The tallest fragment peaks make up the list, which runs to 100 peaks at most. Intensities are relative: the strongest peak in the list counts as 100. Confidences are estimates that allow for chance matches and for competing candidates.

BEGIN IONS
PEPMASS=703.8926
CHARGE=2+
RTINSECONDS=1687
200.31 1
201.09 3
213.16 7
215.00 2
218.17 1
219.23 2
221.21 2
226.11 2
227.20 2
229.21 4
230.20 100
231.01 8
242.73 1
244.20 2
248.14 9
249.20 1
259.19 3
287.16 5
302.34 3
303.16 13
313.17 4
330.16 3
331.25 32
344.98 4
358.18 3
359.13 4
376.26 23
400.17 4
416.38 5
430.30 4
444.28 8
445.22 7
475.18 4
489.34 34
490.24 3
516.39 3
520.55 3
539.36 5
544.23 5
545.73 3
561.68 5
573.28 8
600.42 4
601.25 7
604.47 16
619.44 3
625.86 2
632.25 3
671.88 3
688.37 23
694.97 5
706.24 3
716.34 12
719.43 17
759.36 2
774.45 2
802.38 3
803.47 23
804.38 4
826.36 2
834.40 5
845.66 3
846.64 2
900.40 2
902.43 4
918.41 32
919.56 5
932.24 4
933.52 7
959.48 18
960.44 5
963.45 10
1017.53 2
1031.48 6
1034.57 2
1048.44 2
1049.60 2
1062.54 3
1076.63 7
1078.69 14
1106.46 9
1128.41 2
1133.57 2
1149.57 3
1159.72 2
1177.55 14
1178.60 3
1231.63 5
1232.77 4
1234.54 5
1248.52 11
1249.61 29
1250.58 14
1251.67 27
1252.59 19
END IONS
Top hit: (+229.16)-TIEDDDLK(+229.16)
ID confidence: almost certain, 99%
Runners-up: none in contention
Mods: a TMT 6/10/11-plex tag on the N-terminus and a TMT 6/10/11-plex tag on K8
Chemical formula: C55[13C]8H105N11[15N]2O22
Monoisotopic mass: 1405.7706 Da
Mass error: +0.0 ppm
Intensity explained: 36%
Protein match: Protein phosphatase 1H (Ppm1h, Q3UYC0)
Position in protein: 361-368
Organism: Mus musculus
Observed mass: 1405.771 Da
Residues whose order the peaks leave open: none
Identified fragments: [(303.16, "a1"), (331.25, "b1"), (376.26, "y1"), (416.38, "a2"), (444.28, "b2"), (489.34, "y2"), (490.24, "y2 iso1"), (573.28, "b3"), (604.47, "y3"), (688.37, "b4"), (719.43, "y4"), (803.47, "b5"), (804.38, "b5 iso1"), (834.40, "y5"), (900.40, "b6-H2O"), (918.41, "b6"), (919.56, "b6 iso1"), (963.45, "y6"), (1031.48, "b7"), (1076.63, "y7")]

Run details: Source organism: Mus musculus. Mice were treated with chemotherapy (doxorubicin, cyclophosphamide and paclitaxel) to relate intestinal inflammation, gut microbiome changes and cognitive changes. Proteins were quantified in one TMT multiplex combining treated and control samples, split into basic-pH super-fractions. The proteins were cleaved with trypsin. Measured on Orbitrap Eclipse. Fragment masses are of low resolution, good to about 0.5 m/z.